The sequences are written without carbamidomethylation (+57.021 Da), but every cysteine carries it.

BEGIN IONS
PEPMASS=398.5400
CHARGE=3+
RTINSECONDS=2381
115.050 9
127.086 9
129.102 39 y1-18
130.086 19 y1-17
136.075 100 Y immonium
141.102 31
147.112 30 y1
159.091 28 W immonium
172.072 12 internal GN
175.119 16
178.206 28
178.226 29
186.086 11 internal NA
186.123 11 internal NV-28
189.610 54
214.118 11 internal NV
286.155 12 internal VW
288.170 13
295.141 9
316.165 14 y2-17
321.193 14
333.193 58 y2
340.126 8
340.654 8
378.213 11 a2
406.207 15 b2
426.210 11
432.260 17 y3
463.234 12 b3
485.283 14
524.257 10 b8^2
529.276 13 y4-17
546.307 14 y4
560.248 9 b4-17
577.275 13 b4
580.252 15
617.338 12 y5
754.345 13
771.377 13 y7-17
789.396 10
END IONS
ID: K(gg)YGNANVWK 99%
Theoretical neutral mass: 1192.5989 Da; Mass error: -0.6 ppm; Bonds covered: 7 of 8; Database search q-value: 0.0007; Precursor neutral mass: 1192.598 Da

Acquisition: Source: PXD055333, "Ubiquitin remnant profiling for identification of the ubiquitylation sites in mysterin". The sample is from Homo sapiens. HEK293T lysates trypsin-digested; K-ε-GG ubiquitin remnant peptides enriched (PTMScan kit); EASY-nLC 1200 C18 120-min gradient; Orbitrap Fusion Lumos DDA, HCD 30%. The proteins had been digested by trypsin. Spectra from Orbitrap Fusion Lumos, fragmentation method HCD.